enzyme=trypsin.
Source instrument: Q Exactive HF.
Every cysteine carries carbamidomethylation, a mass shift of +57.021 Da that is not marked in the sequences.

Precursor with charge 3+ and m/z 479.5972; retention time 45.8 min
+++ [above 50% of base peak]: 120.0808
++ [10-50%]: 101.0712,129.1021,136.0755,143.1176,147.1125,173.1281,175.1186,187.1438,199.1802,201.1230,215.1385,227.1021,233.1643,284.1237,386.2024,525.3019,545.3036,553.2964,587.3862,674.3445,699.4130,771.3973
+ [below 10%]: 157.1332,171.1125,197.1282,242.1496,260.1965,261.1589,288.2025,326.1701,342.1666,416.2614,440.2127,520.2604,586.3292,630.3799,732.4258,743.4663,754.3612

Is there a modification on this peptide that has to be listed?
No, nothing to report.

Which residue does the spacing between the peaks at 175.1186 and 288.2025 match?
Observed 113.0839, residue mass 113.0841, matched to leucine or isoleucine (L/I).

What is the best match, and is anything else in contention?
  LPDAVGIPEEQLR (firm)

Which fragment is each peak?
* 101.07 = immonium Q
* 175.12 = y1
* 284.12 = internal-PDA
* 288.20 = y2
* 326.17 = b3
* 386.20 = y6^2
* 416.26 = y3
* 440.21 = internal-PDAVG
* 525.30 = a6
* 545.30 = y4
* 553.30 = b6
* 674.34 = y5
* 771.40 = y6

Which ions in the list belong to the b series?
b3 and b6.